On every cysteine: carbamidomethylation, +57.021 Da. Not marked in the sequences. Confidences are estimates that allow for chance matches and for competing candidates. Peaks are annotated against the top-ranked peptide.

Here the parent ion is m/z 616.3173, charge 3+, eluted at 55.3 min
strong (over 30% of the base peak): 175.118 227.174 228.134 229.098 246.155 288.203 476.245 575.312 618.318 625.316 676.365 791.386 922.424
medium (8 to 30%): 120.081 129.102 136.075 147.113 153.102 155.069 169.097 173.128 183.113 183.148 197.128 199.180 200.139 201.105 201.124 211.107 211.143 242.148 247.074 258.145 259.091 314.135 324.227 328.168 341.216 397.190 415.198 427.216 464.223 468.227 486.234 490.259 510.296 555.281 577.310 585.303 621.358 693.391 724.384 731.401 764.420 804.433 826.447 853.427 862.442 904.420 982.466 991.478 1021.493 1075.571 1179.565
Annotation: 175.118 -> y1 +R | 246.155 -> y2 +A | 476.245 -> y4 +TE | 575.312 -> y5 +V | 676.365 -> y6 +T | 791.386 -> y7 +D | 922.424 -> y8 +M | 1021.493 -> y9 +V | 1179.565 -> y11 +SA | 228.134 -> b2 +IN | 341.216 -> b3 +I | 826.447 -> b8 | 904.420 -> y8-H2O | 211.107 -> b2-NH3 | 200.139 -> a2 | 258.145 -> VSA internal | 328.168 -> PMV internal | 415.198 -> PMVS internal | 486.234 -> PMVSA internal | 585.303 -> PMVSAV internal
Best candidate: INIPMVSAVMDTVTEAR
Assignment confidence: 0.99
Alternative assignments: none
Mods: none | Calculated monoisotopic mass: 1845.9329 Da | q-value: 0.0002 | Measured neutral mass: 1845.930 Da | Order not shown by the fragments: I1-N2, P4-V6, S7-A8, T14-E15

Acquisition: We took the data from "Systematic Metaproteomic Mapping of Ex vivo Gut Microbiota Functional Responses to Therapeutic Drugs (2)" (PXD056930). The sample: organism: human gut metagenome; material: feces (ex vivo cultured gut microbiota). Enzyme: trypsin. The mass spectrometer used was Orbitrap Exploris 480, with HCD as the fragmentation method.